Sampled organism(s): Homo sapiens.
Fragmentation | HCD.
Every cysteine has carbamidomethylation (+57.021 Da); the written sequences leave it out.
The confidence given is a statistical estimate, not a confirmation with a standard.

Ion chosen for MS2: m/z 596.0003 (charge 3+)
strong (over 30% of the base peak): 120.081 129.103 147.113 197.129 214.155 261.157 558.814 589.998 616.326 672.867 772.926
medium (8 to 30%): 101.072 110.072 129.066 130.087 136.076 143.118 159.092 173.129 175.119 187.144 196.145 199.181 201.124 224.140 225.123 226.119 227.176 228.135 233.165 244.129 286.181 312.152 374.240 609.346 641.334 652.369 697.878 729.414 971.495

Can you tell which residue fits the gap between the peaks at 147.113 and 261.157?
Between the peaks lies a gap of 114.044, matching asparagine (N), for which the residue mass is 114.043.

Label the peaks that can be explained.
| m/z | ion |
|---|---|
| 147.113 | y1 +K |
| 261.157 | y2 +N |
| 374.240 | y3 +L |
| 558.814 | y9++ |
| 616.326 | y10++ +D |
| 672.867 | y11++ +L |
| 729.414 | y12++ +L |
| 772.926 | y13++ +S |
| 129.103 | y1-H2O |
| 130.087 | y1-NH3 |
| 244.129 | y2-NH3 |
| 224.140 | b2-H2O |
| 225.123 | b2-NH3 |
| 312.152 | b3-NH3 |
| 652.369 | b6-H2O |
| 641.334 | b11-H2O++ |
| 697.878 | b12-H2O++ |
| 101.072 | a1 |
| 214.155 | a2 |
| 589.998 | precursor-H2O+++ |
| 173.129 | int. LS-CO |
| 199.181 | int. LL-CO |
| 201.124 | int. LS |
| 227.176 | int. LL |
| 228.135 | int. LN |
| 159.092 | imm W |

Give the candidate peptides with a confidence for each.
QLSLLDSRWEALLNK, probability 99%

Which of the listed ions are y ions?
y1, y2, y3, y9, y10, y11, y12 and y13.

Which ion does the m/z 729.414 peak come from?
m/z 729.414 is y12++: the last 12 residues (LLDSRWEALLNK), charge 2+.